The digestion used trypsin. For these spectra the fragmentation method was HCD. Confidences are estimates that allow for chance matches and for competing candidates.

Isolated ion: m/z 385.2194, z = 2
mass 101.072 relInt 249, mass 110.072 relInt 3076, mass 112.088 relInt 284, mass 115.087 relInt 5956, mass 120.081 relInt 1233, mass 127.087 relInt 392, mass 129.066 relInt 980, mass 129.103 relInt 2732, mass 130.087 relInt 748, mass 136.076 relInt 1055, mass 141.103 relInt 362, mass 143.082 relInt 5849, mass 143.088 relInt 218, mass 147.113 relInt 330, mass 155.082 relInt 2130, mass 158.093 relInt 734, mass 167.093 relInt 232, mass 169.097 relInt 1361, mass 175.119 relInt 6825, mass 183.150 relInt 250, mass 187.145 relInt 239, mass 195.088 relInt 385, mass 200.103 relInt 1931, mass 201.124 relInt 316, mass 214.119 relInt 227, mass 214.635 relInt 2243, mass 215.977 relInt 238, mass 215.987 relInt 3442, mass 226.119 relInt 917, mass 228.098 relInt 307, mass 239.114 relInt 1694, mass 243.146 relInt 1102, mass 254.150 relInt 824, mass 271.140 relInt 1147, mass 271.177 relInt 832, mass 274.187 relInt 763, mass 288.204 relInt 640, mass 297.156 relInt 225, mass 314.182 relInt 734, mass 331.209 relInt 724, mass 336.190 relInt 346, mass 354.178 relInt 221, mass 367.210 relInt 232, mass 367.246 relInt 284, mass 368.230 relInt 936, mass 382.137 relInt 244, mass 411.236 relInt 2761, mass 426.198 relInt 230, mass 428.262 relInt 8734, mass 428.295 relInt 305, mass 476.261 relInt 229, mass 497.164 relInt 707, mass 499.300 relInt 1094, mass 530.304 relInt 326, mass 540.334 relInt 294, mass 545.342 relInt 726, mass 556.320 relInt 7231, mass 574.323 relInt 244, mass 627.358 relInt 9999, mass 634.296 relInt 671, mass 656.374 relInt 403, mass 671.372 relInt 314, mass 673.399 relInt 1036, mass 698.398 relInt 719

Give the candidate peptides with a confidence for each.
1) AAAGAPGVR	99%

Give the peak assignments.
ion	m/z
int. AG-CO	101.072
Imm-R-NH3	112.088
a2	115.087
int. PG-CO	127.087
int. AG	129.066
int. AP-CO	141.103
b2	143.082
int. PG	155.082
y1-NH3	158.093
int. AP	169.097
y1	175.119
int. AAG	200.103
b3	214.119
y4++	214.635
int. GAP	226.119
a4	243.146
int. PGV	254.150
b4	271.140
y2	274.187
int. AGAP	297.156
y7++	314.182
y3	331.209
y4-NH3	411.236
y4	428.262
y5	499.300
y6	556.320
y7	627.358
y8	698.398

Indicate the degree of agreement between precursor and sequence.
By calculation the m/z is 385.2194, which means an error of 0.0 ppm.

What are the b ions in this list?
b2, b3 and b4.

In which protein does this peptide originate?
RAS protein activator like-3 (RASAL3, Q86YV0, Homo sapiens), residues 319 to 327 (shared; other genes: 1).